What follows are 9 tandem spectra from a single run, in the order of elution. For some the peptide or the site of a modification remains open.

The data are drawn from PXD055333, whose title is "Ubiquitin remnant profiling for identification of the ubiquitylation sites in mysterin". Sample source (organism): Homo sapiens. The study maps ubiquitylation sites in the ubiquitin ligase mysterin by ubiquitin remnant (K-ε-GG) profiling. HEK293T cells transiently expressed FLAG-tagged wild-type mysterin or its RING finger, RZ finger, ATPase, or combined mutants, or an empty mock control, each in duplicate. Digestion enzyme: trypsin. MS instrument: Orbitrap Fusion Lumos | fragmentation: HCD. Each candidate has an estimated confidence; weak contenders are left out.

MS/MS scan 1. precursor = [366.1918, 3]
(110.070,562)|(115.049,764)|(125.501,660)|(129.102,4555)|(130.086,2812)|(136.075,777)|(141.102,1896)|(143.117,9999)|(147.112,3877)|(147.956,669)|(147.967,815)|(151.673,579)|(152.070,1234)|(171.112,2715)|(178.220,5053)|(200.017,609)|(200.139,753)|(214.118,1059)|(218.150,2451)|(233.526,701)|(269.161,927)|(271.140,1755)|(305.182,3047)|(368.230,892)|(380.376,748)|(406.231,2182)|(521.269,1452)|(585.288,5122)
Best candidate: unidentified

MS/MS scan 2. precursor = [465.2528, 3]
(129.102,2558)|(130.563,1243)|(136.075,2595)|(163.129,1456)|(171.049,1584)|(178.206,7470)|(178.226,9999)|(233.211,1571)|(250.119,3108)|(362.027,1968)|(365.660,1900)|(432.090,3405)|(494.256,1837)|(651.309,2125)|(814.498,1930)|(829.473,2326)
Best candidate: none found

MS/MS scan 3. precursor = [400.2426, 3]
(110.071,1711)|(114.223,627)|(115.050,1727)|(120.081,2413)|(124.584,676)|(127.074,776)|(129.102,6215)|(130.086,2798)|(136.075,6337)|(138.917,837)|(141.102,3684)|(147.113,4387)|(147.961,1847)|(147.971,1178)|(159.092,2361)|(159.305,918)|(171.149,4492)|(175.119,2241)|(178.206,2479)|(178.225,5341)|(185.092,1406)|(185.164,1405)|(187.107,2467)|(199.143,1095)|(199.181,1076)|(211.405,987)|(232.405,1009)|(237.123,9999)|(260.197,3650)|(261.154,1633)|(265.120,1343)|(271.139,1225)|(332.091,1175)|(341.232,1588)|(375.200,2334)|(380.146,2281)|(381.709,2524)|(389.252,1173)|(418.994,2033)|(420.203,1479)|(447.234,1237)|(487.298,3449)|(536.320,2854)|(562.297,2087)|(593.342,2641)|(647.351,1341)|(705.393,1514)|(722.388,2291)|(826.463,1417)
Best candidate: no peptide assigned

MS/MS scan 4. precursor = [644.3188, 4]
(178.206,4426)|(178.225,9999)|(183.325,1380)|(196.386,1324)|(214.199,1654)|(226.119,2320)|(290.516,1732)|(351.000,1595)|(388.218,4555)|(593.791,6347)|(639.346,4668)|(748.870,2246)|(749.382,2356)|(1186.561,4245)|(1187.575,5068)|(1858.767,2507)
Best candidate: no reliable match

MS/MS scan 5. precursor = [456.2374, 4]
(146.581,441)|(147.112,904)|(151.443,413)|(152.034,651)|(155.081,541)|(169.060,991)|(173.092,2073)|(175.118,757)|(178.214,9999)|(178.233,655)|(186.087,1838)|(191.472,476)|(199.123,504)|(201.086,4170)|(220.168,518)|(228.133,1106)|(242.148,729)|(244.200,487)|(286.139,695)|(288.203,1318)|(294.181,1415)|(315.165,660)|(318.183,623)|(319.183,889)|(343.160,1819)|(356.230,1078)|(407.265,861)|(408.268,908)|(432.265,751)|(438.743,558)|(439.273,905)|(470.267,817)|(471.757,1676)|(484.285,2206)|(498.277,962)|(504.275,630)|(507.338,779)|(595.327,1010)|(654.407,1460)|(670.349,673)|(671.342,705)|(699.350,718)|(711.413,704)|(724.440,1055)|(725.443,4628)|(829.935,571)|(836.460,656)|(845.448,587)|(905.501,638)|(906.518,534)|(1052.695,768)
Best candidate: unassigned

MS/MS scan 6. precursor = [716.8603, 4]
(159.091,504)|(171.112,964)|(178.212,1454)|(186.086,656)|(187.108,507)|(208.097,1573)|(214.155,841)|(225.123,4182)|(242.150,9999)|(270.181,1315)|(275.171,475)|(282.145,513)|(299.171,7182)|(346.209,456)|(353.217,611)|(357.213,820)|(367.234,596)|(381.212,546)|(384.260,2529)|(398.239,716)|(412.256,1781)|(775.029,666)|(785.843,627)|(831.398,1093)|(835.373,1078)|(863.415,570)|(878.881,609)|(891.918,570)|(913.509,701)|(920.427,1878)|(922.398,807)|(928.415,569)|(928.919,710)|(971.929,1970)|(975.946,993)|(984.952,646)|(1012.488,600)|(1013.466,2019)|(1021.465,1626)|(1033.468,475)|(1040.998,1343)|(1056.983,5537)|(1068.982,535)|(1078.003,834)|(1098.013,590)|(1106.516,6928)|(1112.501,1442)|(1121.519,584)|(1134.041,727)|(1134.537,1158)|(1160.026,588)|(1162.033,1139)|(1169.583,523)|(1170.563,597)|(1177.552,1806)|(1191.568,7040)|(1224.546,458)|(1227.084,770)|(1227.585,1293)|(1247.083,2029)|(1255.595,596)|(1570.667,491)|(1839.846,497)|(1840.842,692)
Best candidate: unknown

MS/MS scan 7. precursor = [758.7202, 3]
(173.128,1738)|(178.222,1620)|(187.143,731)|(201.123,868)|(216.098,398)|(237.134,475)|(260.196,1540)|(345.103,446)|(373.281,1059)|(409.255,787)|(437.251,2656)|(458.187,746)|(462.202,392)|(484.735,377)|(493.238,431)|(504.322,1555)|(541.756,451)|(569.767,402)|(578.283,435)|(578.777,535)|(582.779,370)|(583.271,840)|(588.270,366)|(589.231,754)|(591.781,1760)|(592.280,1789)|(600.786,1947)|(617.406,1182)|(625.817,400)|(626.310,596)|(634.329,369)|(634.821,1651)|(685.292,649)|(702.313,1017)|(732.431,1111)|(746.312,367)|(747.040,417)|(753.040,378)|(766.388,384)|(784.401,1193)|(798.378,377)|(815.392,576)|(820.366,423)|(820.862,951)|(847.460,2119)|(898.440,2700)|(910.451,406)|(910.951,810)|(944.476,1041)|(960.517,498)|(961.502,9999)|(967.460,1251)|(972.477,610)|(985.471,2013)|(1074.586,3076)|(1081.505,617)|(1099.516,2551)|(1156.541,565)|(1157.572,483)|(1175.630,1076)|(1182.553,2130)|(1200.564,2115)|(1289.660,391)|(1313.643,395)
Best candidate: unidentified

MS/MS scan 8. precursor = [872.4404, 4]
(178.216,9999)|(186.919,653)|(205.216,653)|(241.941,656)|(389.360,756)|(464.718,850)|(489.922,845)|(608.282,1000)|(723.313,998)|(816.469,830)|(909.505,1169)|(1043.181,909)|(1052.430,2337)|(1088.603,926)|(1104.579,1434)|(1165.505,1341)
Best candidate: unknown

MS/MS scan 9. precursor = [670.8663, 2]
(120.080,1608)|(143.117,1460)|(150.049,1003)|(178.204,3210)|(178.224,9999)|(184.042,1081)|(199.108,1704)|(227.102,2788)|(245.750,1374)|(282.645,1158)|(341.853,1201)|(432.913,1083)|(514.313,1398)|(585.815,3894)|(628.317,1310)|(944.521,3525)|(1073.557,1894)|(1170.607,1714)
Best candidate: not identified